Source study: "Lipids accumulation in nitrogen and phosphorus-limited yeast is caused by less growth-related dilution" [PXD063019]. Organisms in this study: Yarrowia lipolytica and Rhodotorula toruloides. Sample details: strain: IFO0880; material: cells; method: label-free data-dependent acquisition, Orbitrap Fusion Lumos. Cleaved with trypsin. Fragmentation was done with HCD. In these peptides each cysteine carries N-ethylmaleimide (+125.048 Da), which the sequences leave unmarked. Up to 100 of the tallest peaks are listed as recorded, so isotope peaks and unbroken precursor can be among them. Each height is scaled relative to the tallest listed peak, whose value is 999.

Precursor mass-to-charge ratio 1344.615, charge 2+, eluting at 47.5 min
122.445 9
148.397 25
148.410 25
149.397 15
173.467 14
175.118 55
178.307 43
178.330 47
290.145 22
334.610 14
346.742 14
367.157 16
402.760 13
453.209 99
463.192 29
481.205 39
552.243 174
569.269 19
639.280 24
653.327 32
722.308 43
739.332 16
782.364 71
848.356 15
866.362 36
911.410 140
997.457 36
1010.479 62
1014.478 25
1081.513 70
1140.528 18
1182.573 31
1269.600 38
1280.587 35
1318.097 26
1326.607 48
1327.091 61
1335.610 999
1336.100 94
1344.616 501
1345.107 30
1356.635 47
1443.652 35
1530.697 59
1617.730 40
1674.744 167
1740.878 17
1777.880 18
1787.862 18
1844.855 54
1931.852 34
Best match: QPASNASTSGIGSSSSSTAVEETVYDR (confidence 99%)
Modifications: none
Cleavages seen: 20 of 26
Fragment ions:
175.12 → y1 +R
290.15 → y2 +D
453.21 → y3 +Y
653.33 → y5 +TV
782.36 → y6 +E
911.41 → y7 +E
1010.48 → y8 +V
1081.51 → y9 +A
1182.57 → y10 +T
1269.60 → y11 +S
1356.64 → y12 +S
1443.65 → y13 +S
1530.70 → y14 +S
1617.73 → y15 +S
1674.74 → y16 +G
1787.86 → y17 +I
1844.86 → y18 +G
1931.85 → y19 +S
1280.59 → y26++
569.27 → b6
1014.48 → b11
367.16 → b4-NH3
481.21 → b5-NH3
552.24 → b6-NH3
639.28 → b7-NH3
739.33 → b8-H2O
997.46 → b11-NH3
1140.53 → b13-H2O
1335.61 → parent-H2O++
1344.62 → parent++
1336.10 → parent-H2O++ iso1
1345.11 → parent++ iso1